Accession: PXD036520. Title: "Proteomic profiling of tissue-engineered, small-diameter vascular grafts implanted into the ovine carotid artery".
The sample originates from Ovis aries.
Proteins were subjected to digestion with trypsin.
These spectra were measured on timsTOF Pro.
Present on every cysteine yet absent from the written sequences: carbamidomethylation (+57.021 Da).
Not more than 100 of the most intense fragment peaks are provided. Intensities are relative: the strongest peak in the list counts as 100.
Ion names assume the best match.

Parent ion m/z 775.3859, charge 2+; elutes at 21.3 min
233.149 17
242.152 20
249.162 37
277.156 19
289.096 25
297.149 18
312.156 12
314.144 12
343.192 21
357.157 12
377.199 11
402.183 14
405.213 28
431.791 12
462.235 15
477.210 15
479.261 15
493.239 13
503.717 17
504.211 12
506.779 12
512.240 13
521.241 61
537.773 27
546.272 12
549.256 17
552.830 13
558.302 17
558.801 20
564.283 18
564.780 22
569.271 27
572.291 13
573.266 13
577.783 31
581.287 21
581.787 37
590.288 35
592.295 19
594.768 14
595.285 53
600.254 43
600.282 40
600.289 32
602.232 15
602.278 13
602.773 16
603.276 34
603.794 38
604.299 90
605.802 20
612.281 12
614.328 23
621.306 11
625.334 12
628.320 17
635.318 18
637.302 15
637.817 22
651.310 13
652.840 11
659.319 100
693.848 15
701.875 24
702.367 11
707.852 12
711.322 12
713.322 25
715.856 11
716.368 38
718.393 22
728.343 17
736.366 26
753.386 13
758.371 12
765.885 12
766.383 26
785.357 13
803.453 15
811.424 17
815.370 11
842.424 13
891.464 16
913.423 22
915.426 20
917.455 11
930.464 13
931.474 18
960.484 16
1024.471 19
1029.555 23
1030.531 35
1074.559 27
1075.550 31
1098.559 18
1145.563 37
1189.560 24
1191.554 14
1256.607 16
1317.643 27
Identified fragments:
y_2: 233.149
a_2: 249.162
b_2: 277.156
internal PDV: 312.156
internal QGQ: 314.144
y_3-H2O: 343.192
internal CQL: 402.183
b_3: 405.213
b_4: 462.235
internal YQGQ: 477.210
y_4-NH3: 504.211
y_4: 521.241
y_10-H2O 2+: 564.283
y_10-NH3 2+: 564.780
b_5-H2O: 572.291
b_5-NH3: 573.266
b_5: 590.288
b_10 2+: 595.285
y_5-NH3: 603.276
y_11-H2O 2+: 628.320
y_11 2+: 637.302
b_11 2+: 659.319
b_12 2+: 715.856
b_6: 718.393
prec-H2O 2+: 766.383
y_7-NH3: 815.370
b_8: 930.464
y_8: 960.484
b_9: 1029.555
y_10: 1145.563
b_10: 1189.560
y_11-NH3: 1256.607
b_11: 1317.643
Peptide: LYQGQKPDVCQLT
Confidence: confident
Mods: only the fixed ones | Monoisotopic mass: 1548.7606 Da | Precursor error: -2.2 ppm | Intensity explained: 37% | Bonds covered: 10 of 12 | Peptide ends: one end was not made by the enzyme | Residues whose order the peaks leave open: L1-Y2, P7-D8